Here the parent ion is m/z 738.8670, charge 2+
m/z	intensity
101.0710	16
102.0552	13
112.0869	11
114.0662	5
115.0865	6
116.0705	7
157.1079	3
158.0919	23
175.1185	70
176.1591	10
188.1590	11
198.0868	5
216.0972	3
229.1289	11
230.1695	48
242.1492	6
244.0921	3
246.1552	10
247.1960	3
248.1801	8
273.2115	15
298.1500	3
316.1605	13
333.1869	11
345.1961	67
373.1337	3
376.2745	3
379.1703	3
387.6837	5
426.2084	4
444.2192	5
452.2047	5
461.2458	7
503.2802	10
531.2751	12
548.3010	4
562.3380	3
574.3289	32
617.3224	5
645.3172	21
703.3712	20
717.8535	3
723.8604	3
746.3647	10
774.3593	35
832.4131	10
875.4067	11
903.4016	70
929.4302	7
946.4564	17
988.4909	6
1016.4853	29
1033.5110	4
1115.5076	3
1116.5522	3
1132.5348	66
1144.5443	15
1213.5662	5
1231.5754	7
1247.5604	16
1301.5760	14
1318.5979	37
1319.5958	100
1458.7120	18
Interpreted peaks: 101.0710 = Q immonium | 102.0552 = E immonium | 112.0869 = R-NH3 immonium | 157.1079 = y1-H2O | 158.0919 = y1-NH3 | 175.1185 = y1 | 198.0868 = int(QS-H2O) | 216.0972 = int(QS) | 229.1289 = y2-NH3 | 230.1695 = cleaved tag | 242.1492 = int(LQ) | 244.0921 = int(NE) | 246.1552 = y2 | 316.1605 = y3-NH3 | 333.1869 = y3 | 345.1961 = b1 | 373.1337 = int(NEE) | 444.2192 = y4-NH3 | 461.2458 = y4 | 503.2802 = a2 | 531.2751 = b2 | 574.3289 = y5 | 617.3224 = a3 | 645.3172 = b3 | 703.3712 = y6 | 746.3647 = a4 | 774.3593 = b4 | 832.4131 = y7 | 875.4067 = a5 | 903.4016 = b5 | 929.4302 = y8-NH3 | 946.4564 = y8 | 988.4909 = a6 | 1016.4853 = b6 | 1115.5076 = y9-NH3 | 1116.5522 = a7 | 1132.5348 = y9 | 1144.5443 = b7 | 1213.5662 = b8-H2O | 1231.5754 = b8
Best hit: (tmt)-DWNEELQSAR
Estimated confidence: almost certain, 99%
Calculated mass: 1475.7208 Da; Precursor mass error: -0.9 ppm; Share of listed intensity explained: 71%; Cleavages seen: 9 of 9; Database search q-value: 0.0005; From protein: Clu domain-containing protein (NEMVEDRAFT_v1g60050, A7RFD0); Residues: 295-304; Species: Nematostella vectensis; Order taken from the database: none

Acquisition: Organism of origin: Nematostella vectensis. Experimental condition: material: decellularized mesoglea (extracellular matrix). For digestion, trypsin was used. Recorded on Q Exactive.